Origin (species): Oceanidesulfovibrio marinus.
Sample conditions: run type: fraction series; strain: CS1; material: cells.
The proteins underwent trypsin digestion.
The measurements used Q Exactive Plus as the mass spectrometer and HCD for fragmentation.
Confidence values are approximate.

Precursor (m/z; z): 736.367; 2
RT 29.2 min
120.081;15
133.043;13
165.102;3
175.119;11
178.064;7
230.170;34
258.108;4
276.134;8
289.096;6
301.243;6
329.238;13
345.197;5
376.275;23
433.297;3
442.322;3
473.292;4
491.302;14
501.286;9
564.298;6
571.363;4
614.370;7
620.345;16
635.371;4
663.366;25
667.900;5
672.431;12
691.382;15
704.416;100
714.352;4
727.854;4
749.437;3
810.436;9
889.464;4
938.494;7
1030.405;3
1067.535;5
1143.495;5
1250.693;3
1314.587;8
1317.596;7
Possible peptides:
1) [TMT6plex]-VIESC[Carbamidomethyl]AFTC[Carbamidomethyl]R (0.99)
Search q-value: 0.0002
Protein match: Leucyl/phenylalanyl-tRNA--protein transferase (aat, A0A6P1ZJK0)
Order not shown by the fragments: S4-A6, F7-C9
Fragment assignments:
175.119	y(1)
1030.405	y(8)
1143.495	y(9)
329.238	b(1)
442.322	b(2)
571.363	b(3)
889.464	b(6)
301.243	a(1)
727.854	p-NH3++
120.081	immonium F
133.043	immonium C(cam)
230.170	tag ion
Probable second peptide in the scan: [TMT6plex]-YNGVFQEC[Carbamidomethyl]C[Carbamidomethyl]QAEDK[TMT6plex]/3 at m/z 736.02, with y(1) 376.275, y(2) 491.302, b(3) 564.298, y(3) 620.345, b(4) 663.366, y(4) 691.382, b(5) 810.436, b(6) 938.494, b(7) 1067.535